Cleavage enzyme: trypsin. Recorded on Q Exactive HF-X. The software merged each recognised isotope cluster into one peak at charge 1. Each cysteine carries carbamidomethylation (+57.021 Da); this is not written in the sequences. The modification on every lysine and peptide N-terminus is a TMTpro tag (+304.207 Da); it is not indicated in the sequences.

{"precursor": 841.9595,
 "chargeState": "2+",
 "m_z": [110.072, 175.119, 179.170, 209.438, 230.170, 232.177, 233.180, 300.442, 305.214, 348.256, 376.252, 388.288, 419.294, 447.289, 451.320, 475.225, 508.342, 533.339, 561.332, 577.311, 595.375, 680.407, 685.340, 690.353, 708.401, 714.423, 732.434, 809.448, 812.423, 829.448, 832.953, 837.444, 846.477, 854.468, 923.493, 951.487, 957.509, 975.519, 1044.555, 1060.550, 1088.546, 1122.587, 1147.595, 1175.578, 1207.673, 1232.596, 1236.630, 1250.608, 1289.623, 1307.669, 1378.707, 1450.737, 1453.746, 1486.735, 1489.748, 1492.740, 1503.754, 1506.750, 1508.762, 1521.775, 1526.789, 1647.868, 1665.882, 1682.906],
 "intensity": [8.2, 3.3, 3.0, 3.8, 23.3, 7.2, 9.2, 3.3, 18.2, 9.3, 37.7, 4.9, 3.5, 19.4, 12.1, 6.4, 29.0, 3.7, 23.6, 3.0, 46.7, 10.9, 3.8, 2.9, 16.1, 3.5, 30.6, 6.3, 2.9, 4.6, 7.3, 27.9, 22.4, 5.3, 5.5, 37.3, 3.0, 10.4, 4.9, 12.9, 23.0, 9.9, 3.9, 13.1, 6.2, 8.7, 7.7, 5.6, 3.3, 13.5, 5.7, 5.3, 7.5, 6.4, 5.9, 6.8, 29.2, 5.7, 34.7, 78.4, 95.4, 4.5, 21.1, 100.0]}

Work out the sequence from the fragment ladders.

The 2+ precursor ion, m/z 841.9595, has neutral mass 1681.904 Da.

Start at 19.018 (water plus a proton) and follow the y series from the C-terminus:
y1 451.320: +432.302 = K(+304.21)
y2 508.342: +57.022 = G
y3 595.375: +87.033 = S
y4 732.434: +137.059 = H
y5 846.477: +114.043 = N
y6 975.519: +129.042 = E
y7 1122.587: +147.068 = F
y8 1236.630: +114.043 = N
y9 1307.669: +71.039 = A
Step from the final y ion to the whole peptide (MH+): 375.24 = A with the terminal +304.21

Starting from a proton (1.007), the b series reads from the N-terminus:
b1 376.252: +375.245 = A with the terminal +304.21
b2 447.289: +71.037 = A
b3 561.332: +114.043 = N
b4 708.401: +147.069 = F
b5 837.444: +129.043 = E
b6 951.487: +114.043 = N
b7 1088.546: +137.059 = H
b8 1175.578: +87.032 = S
b9 1232.596: +57.018 = G
Between the last b ion and the whole peptide (MH+ - H2O): 432.31 = K(+304.21)

This spectrum was matched to AANFENHSGK, which has a computed mass of 1681.903 Da.

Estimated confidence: 99%
Peaks accounted for:
imm H	110.072
whole tag	305.214
a1	348.256
b1	376.252
a2	419.294
b2	447.289
y1	451.320
y2	508.342
a3	533.339
b3	561.332
y3	595.375
a4	680.407
b4	708.401
y4-H2O	714.423
y4	732.434
a5	809.448
y5-NH3	829.448
precursor-H2O++	832.953
b5	837.444
y5	846.477
a6	923.493
b6	951.487
y6-H2O	957.509
y6	975.519
a7	1060.550
b7	1088.546
y7	1122.587
b8	1175.578
b9	1232.596
y8	1236.630
y9	1307.669
precursor	1682.906